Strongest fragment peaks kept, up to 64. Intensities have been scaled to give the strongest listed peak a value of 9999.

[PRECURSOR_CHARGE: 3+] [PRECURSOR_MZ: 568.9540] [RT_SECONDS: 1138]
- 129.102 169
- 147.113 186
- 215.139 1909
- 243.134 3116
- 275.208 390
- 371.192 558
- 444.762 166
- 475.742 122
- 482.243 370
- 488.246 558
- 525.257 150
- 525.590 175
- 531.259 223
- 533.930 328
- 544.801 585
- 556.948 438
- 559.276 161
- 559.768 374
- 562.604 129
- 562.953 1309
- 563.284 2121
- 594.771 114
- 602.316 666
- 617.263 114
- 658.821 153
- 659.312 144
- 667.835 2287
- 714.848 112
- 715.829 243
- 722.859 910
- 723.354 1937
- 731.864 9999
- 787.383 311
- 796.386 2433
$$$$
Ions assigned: y1 +K (147.113) | y2 +K (275.208) | y7^2 (444.762) | y9^2 +AE (544.801) | y10^2 +D (602.316) | y11^2 +M (667.835) | y12^2 +Q (731.864) | y12^3 (488.246) | y13^2 +E (796.386) | y13^3 (531.259) | b2 +LE (243.134) | b3 +Q (371.192) | b5 +MD (617.263) | b12^2 (715.829) | y1-18 (129.102) | y12-18^2 (722.859) | y12-17^2 (723.354) | y13-18^2 (787.383) | a2 (215.139) | parent-18^3 (562.953) | parent-17^3 (563.284)
Possible peptides: {"LEQMDAENKELEKK": 0.99}
Elemental formula: C71H121N19O27S
Calculated monoisotopic mass: 1703.8400 Da
Precursor neutral mass: 1703.840 Da
Stretches of unproven order: A6-E7, N8-E12

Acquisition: Sample conditions: run type: standard. The experiment used HCD for fragmentation. Source: synthetic peptides.